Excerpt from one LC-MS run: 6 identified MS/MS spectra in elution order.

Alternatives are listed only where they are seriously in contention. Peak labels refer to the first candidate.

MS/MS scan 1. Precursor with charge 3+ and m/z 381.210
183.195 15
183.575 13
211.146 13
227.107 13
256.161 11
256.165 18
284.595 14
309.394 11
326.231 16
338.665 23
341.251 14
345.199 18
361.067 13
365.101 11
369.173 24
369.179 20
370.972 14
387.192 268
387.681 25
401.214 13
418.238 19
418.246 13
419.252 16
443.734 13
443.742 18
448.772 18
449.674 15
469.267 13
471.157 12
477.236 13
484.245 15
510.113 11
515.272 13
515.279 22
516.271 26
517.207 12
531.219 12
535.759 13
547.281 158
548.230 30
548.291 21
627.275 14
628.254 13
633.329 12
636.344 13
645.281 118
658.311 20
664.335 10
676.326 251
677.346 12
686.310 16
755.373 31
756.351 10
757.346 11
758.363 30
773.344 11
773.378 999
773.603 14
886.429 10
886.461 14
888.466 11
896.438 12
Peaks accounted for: y3 at 418.238 | y4 at 547.281 | y5 at 676.326 | y5(2+) at 338.665 | y6 at 773.378 | y6(2+) at 387.192 | y7 at 886.461 | y7(2+) at 443.734 | b3 at 256.165 | y3-17 at 401.214 | y5-18 at 658.311 | y6-18 at 755.373 | y6-17 at 756.351 | internal PEEDR at 627.275
Top candidate: LAAIPEEDRK (confidence 0.99)
Modifications: none | Theoretical neutral mass: 1140.6139 Da

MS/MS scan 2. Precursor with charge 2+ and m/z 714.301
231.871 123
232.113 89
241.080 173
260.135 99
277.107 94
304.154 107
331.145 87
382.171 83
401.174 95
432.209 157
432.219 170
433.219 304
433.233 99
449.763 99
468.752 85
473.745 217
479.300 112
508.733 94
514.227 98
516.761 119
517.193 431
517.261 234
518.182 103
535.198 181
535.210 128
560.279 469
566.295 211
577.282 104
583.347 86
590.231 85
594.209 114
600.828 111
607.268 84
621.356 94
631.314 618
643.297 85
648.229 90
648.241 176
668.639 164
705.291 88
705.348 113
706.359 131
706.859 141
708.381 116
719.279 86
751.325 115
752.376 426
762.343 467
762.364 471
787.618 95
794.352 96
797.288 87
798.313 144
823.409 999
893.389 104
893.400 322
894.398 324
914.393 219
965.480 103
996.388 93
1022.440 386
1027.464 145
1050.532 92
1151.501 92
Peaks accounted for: y3 at 432.219 | y4 at 560.279 | y5 at 631.314 | y6 at 762.364 | y7 at 893.400 | y8 at 1022.440 | y9 at 1151.501 | b4 at 535.198 | b6 at 797.288 | b8 at 996.388 | b4-18 at 517.193 | b5-18 at 648.229 | precursor-18(2+) at 705.291 | internal MAQ at 331.145 | y7 13C at 894.398
Top candidate: EFEEMMAQQER (confidence 0.99)
Modifications: none | Theoretical neutral mass: 1426.5857 Da

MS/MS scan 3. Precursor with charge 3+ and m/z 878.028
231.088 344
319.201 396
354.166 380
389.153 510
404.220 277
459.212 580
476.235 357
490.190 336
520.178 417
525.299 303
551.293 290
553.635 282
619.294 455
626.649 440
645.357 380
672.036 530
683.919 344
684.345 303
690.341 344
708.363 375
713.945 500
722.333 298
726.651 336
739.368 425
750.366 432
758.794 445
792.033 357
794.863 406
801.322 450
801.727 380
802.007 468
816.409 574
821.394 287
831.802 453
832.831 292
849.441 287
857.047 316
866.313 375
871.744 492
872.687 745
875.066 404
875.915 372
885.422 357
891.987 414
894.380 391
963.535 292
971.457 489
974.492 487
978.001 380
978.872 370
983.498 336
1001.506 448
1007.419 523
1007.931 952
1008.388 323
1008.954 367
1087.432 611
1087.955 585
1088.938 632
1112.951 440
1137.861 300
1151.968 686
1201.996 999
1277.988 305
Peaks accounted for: y3 at 404.220 | y4 at 551.293 | y7 at 971.457 | y14(2+) at 894.380 | y16(2+) at 1007.419 | y17(2+) at 1087.432 | y18(2+) at 1151.968 | b4 at 459.212
Top candidate: TEVEC[Carbamidomethyl]PEC[Carbamidomethyl]GHDEAFYEQFQTR (confidence 0.90)
Modifications: carbamidomethylation on C5 and carbamidomethylation on C8 | Theoretical neutral mass: 2631.0642 Da

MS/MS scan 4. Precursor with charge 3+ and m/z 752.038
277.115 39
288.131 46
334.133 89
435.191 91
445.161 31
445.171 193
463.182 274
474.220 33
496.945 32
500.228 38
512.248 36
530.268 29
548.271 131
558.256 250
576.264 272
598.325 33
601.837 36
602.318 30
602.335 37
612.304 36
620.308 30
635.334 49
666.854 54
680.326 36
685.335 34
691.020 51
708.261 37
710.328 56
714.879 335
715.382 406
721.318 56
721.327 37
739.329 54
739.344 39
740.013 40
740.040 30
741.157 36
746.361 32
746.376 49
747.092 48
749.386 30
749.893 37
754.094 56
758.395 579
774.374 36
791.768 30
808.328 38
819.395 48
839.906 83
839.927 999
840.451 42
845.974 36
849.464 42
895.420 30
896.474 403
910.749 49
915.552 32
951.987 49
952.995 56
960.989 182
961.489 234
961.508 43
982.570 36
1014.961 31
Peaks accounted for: y9 at 982.570 | y11(2+) at 601.837 | y13(2+) at 714.879 | y14(2+) at 758.395 | y15(2+) at 839.927 | y16(2+) at 896.474 | y17(2+) at 960.989 | b4 at 463.182 | b5 at 576.264 | b6 at 739.329 | y14-18(2+) at 749.386 | y17-18(2+) at 951.987 | b4-18 at 445.171 | b5-18 at 558.256 | b6-18 at 721.318 | a4 at 435.191 | a5 at 548.271 | precursor-17(3+) at 746.361 | y11(2+) 13C at 602.335 | y13(2+) 13C at 715.382 | y14-18(2+) 13C at 749.893 | y17(2+) 13C at 961.489
Top candidate: EGFEIYSPEGYHSQTVVAIK (confidence 0.90)
Modifications: none | Theoretical neutral mass: 2253.0954 Da

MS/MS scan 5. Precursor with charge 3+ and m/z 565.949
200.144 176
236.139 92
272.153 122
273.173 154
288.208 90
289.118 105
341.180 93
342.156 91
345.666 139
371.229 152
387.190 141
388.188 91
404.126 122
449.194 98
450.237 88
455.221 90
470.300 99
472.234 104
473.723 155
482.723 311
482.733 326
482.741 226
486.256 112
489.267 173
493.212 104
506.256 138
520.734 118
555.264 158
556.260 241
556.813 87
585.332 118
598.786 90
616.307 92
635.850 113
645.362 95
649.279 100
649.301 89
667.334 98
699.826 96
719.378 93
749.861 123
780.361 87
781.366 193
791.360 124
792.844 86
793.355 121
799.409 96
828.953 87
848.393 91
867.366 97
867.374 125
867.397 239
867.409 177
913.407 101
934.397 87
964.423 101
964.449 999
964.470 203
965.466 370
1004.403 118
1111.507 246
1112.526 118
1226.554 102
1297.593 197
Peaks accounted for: y6 at 780.361 | y7 at 867.397 | y8 at 964.449 | y8(2+) at 482.733 | y9 at 1111.507 | y9(2+) at 556.260 | y10 at 1226.554 | y11 at 1297.593 | y11(2+) at 649.301 | b5 at 470.300 | b6 at 585.332 | y8-18(2+) at 473.723 | internal GHF at 342.156 | internal VSIA at 371.229 | internal SIAD at 387.190
Top candidate: VVSIADFPSEYGHFK (confidence 0.90)
Modifications: none | Theoretical neutral mass: 1694.8304 Da

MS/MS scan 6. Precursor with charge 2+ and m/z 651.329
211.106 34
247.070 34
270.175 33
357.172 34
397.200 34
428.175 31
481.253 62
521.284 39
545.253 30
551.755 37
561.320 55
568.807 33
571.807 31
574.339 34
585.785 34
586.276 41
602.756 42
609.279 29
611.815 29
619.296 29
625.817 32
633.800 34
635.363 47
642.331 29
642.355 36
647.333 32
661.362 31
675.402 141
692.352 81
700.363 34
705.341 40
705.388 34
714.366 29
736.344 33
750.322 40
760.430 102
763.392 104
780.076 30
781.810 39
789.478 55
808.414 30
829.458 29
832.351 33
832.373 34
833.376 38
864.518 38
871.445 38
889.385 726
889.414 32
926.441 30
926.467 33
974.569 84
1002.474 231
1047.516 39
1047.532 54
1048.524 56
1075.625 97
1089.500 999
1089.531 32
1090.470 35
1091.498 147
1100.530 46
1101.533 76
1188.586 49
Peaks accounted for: y6 at 832.373 | y7 at 889.385 | y8 at 1002.474 | y9 at 1089.500 | y9(2+) at 545.253 | y10 at 1188.586 | y10-18(2+) at 585.785 | y10-17(2+) at 586.276 | precursor-18(2+) at 642.331
Top candidate: IVSIGSYEMFR (confidence 0.98)
Modifications: none | Theoretical neutral mass: 1300.6486 Da

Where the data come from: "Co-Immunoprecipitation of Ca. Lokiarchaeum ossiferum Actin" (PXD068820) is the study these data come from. Organism: Candidatus Lokiarchaeum ossiferum. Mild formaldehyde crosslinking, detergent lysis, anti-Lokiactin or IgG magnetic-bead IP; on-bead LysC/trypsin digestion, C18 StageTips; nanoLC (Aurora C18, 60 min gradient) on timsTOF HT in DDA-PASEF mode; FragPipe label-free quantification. Cleavage enzyme: trypsin. Run on timsTOF HT.